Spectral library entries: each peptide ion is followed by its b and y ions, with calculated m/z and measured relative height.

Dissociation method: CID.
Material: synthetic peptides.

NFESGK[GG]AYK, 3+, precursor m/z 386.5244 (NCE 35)
147.113 21 y1
191.110 2 y3(2+)
262.119 18 b2
310.176 32 y2
312.179 12 y4(2+)
340.690 17 y5(2+)
381.213 38 y3
391.161 3 b3
424.698 2 b7(2+)
448.727 41 y7(2+)
478.193 11 b4
506.230 10 b8(2+)
522.261 100 y8(2+)
535.215 8 b5
623.351 2 y4
680.373 2 y5
767.405 3 y6
848.390 2 b7

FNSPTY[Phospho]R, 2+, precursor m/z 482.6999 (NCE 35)
175.119 2 y1
262.119 75 b2
308.628 4 y4(2+)
349.151 27 b3
352.144 11 y5(2+)
409.166 5 y6(2+)
418.149 2 y2
519.196 3 y3
616.249 70 y4
703.281 100 y5
817.324 4 y6

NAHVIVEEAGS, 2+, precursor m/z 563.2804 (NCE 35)
163.071 1 y2
234.108 3 y3
363.151 7 y4
382.208 1 b7(2+)
422.215 4 b4
446.730 10 b8(2+)
482.248 41 b9(2+)
492.194 16 y5
510.759 100 b10(2+)
535.299 19 b5
591.262 10 y6
634.367 25 b6
704.346 2 y7
763.410 23 b7
892.452 30 b8
963.489 33 b9
1020.511 3 b10

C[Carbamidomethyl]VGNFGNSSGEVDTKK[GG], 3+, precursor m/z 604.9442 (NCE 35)
245.653 1 y3(2+)
260.106 16 b2
261.156 3 y1
317.128 4 b3
352.701 7 y5(2+)
389.251 8 y2
417.222 2 y6(2+)
431.171 11 b4
445.733 8 y7(2+)
489.249 17 y8(2+)
490.298 29 y3
532.765 17 y9(2+)
578.239 10 b5
589.786 10 y10(2+)
605.325 1 y4
618.297 21 y11(2+)
635.261 4 b6
691.831 15 y12(2+)
704.394 40 y5
749.304 20 b7
776.838 2 b15(2+)
777.363 100 y14(2+)
826.897 6 y15(2+)
833.436 13 y6
836.336 4 b8
890.458 23 y7
923.368 3 b9
977.490 8 y8
980.389 3 b10
1064.522 4 y9
1109.432 9 b11